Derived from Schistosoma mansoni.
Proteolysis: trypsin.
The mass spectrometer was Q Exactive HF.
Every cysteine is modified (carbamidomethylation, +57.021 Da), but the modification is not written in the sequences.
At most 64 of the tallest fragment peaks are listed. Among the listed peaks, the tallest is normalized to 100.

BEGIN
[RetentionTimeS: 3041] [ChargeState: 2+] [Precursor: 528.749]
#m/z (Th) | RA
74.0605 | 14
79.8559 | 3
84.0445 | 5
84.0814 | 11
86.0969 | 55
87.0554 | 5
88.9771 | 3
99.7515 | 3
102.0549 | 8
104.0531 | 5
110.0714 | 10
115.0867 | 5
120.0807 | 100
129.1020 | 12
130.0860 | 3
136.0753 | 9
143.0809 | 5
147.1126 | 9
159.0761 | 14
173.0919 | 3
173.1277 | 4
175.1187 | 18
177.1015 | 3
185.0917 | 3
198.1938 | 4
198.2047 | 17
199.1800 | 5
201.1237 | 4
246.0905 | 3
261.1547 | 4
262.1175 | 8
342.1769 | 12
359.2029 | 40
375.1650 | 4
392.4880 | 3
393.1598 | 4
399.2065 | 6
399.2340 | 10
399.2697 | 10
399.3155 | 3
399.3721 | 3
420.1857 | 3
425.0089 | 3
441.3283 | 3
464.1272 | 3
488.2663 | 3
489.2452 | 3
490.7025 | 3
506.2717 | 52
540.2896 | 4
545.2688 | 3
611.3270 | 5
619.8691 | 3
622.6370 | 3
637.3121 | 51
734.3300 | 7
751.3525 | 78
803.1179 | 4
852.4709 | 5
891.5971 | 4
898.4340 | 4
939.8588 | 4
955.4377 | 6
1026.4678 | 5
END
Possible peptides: {"TGFNMFPSR": 0.99}
Modifications: none
Elemental formula: C47H69N13O13S
Monoisotopic mass: 1055.4859 Da
Explained intensity: 60%
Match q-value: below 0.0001
Observed mass: 1055.483 Da
Ion assignments: 175.12: y1, 359.20: y3, 506.27: y4, 637.31: y5, 751.35: y6, 955.44: y8, 159.08: b2, 420.19: b4, 342.18: y3-NH3, 489.25: y4-NH3, 734.33: y6-NH3, 74.06: a1, 185.09: int PS, 246.09: int NM, 262.12: int FN, 393.16: int FNM, 87.06: imm. N, 104.05: imm. M, 120.08: imm. F